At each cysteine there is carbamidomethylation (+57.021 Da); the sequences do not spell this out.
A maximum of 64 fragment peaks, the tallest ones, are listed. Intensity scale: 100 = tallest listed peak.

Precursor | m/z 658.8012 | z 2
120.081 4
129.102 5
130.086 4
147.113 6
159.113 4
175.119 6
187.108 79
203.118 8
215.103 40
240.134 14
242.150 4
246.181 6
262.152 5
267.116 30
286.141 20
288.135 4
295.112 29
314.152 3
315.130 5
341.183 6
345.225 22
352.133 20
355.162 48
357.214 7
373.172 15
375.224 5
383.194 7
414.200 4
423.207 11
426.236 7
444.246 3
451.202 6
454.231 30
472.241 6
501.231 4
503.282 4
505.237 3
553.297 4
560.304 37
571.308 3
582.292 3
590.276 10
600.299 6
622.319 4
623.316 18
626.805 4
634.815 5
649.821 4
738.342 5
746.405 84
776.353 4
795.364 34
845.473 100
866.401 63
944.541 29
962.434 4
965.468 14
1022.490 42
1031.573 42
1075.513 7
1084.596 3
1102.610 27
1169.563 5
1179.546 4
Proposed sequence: M[Oxidation]FGVAGDYDGIR [0.99]
Calculated mass: 1315.5867 Da | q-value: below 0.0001 | From protein: Smr domain-containing protein (KIW84_042401, A0A9D4XCW5) | Species: Pisum sativum | Order not fixed by the main ion series: Y8-D9, G10-I11
Assigned peaks: 866.401 [y8], 1022.490 [y10], 795.364 [y7], 267.116 [a2], 295.112 [b2], 345.225 [y3], 352.133 [b3], 623.316 [y5], 965.468 [y9], 423.207 [a4], 175.119 [y1], 451.202 [b4], 1169.563 [y11], 738.342 [y6], 626.805 [parent-CH4SO^2], 288.135 [b3-CH4SO], 120.081 [F immonium]
Looks chimeric with: DVASVVSVGQEVK/2 at m/z 658.86, with 147.113 [y1], 215.103 [b2], 246.181 [y2], 286.141 [b3], 373.172 [b4], 375.224 [y3], 472.241 [b5], 503.282 [y4], 560.304 [y5], 571.308 [b6], 746.405 [y7], 845.473 [y8], 944.541 [y9], 1031.573 [y10], 1102.610 [y11]

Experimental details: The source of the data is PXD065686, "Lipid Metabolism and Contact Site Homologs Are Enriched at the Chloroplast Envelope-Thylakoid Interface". Species of origin: Lathyrus oleraceus. Sample details: material: chloroplast membrane fraction; extract: sucrose gradient membrane fraction, in-gel tryptic digest. The digestion used trypsin. The peptides were measured on Orbitrap Eclipse.